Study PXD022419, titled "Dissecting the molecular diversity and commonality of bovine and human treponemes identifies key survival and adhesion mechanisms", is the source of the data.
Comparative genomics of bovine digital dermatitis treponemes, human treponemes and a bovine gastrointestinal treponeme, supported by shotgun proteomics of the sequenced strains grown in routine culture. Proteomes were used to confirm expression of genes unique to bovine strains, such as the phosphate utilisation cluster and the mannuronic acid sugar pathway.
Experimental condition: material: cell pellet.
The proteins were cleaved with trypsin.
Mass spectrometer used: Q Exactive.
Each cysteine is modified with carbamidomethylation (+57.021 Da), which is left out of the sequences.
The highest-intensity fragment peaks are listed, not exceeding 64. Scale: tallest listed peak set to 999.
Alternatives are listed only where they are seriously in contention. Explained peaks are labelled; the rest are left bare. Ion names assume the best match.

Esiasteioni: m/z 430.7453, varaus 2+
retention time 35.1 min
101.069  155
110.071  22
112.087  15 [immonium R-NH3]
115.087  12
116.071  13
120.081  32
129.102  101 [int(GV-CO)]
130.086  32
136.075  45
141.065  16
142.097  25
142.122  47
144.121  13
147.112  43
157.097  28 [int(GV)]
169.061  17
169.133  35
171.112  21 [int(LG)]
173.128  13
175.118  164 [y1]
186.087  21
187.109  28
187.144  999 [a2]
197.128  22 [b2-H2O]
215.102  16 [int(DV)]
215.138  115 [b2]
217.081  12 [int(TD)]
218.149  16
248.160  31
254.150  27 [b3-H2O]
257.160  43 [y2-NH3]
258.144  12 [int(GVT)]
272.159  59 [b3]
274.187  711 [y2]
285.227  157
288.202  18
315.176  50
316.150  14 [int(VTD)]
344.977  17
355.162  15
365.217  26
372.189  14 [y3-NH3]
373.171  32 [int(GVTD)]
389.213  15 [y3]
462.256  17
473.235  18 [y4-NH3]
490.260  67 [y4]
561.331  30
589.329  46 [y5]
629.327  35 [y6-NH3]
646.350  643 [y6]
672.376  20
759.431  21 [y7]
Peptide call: TLGVTDVR
Estimated probability: 0.99
Modifications: none | Chemical formula: C36H65N11O13 | Theoretical neutral mass: 859.4763 Da | Precursor error: -0.3 ppm | Intensity explained: 77% | Bonds covered: 7 of 7 | Protein match: Flagellin (HMPREF9195_00384, A0AA87NTH9) | Location: 15-22 | Measured neutral mass: 859.476 Da